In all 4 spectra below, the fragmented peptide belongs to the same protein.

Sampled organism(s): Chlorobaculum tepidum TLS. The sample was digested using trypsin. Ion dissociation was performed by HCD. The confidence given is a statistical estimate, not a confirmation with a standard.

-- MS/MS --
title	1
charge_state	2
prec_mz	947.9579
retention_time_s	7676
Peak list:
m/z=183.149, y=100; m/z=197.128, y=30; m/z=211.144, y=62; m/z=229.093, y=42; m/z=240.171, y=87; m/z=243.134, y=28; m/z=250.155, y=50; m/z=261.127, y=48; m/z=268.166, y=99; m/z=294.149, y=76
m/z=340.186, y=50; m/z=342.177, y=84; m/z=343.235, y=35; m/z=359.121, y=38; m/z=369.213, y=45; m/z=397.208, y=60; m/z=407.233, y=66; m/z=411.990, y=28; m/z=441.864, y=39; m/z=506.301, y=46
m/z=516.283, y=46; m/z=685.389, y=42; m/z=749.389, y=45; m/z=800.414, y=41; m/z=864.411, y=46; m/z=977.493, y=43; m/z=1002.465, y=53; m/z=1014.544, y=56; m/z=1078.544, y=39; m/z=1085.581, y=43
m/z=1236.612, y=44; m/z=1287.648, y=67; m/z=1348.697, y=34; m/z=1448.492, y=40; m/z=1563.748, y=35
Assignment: GPIEFDSATIDDQVLM(ox)K, probability 99%
Peak assignments: 294.15 is y2 +M(ox)K; 407.23 is y3 +L; 506.30 is y4 +V; 749.39 is y6 +DQ; 864.41 is y7 +D; 977.49 is y8 +I; 1078.54 is y9 +T; 1236.61 is y11 +SA; 268.17 is b3 +GPI; 397.21 is b4 +E; 343.24 is y3-CH4SO; 685.39 is y6-CH4SO; 800.41 is y7-CH4SO; 1014.54 is y9-CH4SO; 1085.58 is y10-CH4SO; 1287.65 is y12-CH4SO; 1563.75 is y14-CH4SO; 250.16 is b3-H2O; 240.17 is a3; 369.21 is a4; 340.19 is internal PIE; 359.12 is internal DDQ

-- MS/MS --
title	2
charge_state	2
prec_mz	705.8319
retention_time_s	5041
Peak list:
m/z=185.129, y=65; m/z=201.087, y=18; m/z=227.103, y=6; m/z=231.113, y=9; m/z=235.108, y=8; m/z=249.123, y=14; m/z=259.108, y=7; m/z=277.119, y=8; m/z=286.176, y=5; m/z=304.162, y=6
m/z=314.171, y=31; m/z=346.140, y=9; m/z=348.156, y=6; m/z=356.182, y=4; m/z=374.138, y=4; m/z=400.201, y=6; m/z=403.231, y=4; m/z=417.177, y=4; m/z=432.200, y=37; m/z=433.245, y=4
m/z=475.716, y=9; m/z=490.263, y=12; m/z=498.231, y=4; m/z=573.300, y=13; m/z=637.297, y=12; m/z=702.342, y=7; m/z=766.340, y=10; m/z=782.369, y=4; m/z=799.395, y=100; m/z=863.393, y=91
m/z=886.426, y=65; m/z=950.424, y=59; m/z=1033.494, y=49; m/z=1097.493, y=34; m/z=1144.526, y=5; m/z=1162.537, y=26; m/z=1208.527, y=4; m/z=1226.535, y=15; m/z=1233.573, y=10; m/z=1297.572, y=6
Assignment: LAEFSPEM(ox)SVER, probability 99%
Peak assignments: 304.16 is y2 +ER; 403.23 is y3 +V; 490.26 is y4 +S; 637.30 is y5 +M(ox); 766.34 is y6 +E; 863.39 is y7 +P; 432.20 is y7(2+); 950.42 is y8 +S; 475.72 is y8(2+); 1097.49 is y9 +F; 1226.54 is y10 +E; 1297.57 is y11 +A; 185.13 is b2 +LA; 314.17 is b3 +E; 573.30 is y5-CH4SO; 702.34 is y6-CH4SO; 799.40 is y7-CH4SO; 400.20 is y7-CH4SO(2+); 886.43 is y8-CH4SO; 1033.49 is y9-CH4SO; 1162.54 is y10-CH4SO; 1208.53 is y10-H2O; 1233.57 is y11-CH4SO; 286.18 is a3; 201.09 is internal AE; 227.10 is internal PE; 235.11 is internal FS; 249.12 is internal EF-CO; 259.11 is internal EF-H2O; 277.12 is internal EF; 348.16 is internal AEF; 374.14 is internal PEM(ox)

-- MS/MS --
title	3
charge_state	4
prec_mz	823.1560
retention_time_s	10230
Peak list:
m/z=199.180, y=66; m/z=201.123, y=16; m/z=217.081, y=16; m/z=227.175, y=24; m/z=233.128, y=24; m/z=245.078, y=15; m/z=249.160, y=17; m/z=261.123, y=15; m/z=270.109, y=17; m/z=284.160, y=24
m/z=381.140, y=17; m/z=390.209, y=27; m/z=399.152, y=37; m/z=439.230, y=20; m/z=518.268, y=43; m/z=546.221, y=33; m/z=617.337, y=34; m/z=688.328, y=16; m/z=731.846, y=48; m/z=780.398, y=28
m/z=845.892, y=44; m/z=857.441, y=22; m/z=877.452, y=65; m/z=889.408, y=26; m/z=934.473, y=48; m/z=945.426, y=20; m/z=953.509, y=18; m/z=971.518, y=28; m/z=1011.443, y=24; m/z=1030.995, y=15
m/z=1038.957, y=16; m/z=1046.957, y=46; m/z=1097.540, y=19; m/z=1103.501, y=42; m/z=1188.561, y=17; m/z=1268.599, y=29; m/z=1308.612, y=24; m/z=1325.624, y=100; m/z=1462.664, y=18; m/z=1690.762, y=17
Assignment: LISTLEWAGIIADESPMHGGNYGPYVQSQR, probability 99%
Peak assignments: 390.21 is y3 +SQR; 518.27 is y4 +Q; 617.34 is y5 +V; 780.40 is y6 +Y; 877.45 is y7 +P; 439.23 is y7(2+); 934.47 is y8 +G; 1097.54 is y9 +Y; 1268.60 is y11 +GN; 1325.62 is y12 +G; 731.85 is y13(2+) +H; 1690.76 is y15 +PM; 845.89 is y15(2+); 889.41 is y16(2+) +S; 1011.44 is y18(2+) +DE; 1046.96 is y19(2+) +A; 1103.50 is y20(2+) +I; 1188.56 is y22(2+) +GI; 227.18 is b2 +LI; 971.52 is b9; 953.51 is b9-H2O; 199.18 is a2; 201.12 is internal IS; 217.08 is internal ES; 233.13 is internal PY-CO; 245.08 is internal DE; 261.12 is internal PY

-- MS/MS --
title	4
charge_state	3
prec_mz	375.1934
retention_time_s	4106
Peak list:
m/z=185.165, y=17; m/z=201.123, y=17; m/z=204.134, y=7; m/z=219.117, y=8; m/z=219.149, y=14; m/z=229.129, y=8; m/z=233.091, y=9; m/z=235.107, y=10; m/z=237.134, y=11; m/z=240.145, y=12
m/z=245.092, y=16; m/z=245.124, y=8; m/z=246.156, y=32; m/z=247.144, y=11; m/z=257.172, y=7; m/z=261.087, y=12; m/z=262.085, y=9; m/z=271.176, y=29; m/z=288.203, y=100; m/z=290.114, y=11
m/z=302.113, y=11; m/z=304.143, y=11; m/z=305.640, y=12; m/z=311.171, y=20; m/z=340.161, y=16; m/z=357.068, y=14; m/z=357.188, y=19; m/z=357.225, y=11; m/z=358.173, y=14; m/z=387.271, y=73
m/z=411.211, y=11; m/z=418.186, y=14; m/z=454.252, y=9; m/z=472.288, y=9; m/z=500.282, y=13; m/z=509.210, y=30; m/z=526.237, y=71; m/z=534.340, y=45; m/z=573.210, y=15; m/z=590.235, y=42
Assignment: RM(ox)NGDFVIR, probability 99%
Peak assignments: 288.20 is y2 +IR; 387.27 is y3 +V; 534.34 is y4 +F; 304.14 is b2 +RM(ox); 418.19 is b3 +N; 590.24 is b5 +GD; 271.18 is y2-NH3; 240.15 is b2-CH4SO; 411.21 is b4-CH4SO; 526.24 is b5-CH4SO; 573.21 is b5-NH3; 219.15 is internal FV-CO; 247.14 is internal FV; 262.09 is internal M(ox)N

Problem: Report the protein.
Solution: Glutamate--tRNA ligase (gltX, Q9F724).

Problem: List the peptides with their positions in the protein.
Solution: RMNGDFVIR (35-43), LISTLEWAGIIADESPMHGGNYGPYVQSQR (60-89), GPIEFDSATIDDQVLMK (180-196), LAEFSPEMSVER (356-367).

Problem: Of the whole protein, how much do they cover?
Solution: Out of 503 residues, 68; that is 14%.